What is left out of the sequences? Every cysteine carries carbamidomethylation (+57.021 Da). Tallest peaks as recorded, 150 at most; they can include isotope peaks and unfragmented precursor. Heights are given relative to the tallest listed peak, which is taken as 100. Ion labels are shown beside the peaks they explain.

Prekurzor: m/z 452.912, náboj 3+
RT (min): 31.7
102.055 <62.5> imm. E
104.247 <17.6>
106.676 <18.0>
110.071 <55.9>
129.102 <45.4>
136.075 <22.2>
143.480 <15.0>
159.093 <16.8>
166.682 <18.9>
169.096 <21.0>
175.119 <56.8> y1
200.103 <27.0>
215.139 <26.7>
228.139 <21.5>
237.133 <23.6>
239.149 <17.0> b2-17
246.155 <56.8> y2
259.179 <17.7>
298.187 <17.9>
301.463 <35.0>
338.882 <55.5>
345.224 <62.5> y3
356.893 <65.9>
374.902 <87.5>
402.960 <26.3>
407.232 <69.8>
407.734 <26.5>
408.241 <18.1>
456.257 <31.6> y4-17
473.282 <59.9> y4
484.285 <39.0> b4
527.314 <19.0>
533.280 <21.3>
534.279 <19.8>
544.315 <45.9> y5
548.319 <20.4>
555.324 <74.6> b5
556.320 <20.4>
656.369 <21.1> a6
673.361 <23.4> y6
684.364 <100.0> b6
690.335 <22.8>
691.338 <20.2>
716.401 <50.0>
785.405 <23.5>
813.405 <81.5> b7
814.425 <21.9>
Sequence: VREVAEEAQVAR, probability 99%
Mods: none | Chemical formula: C56H97N19O20 | Intensity explained: 43% | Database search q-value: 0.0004 | Neutral mass: 1355.714 Da | Residues the ladder does not order: V1-V4

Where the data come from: Source species: Sus scrofa domesticus. The protease here was trypsin. Fragmentation was carried out by HCD, with Q Exactive HF as the instrument.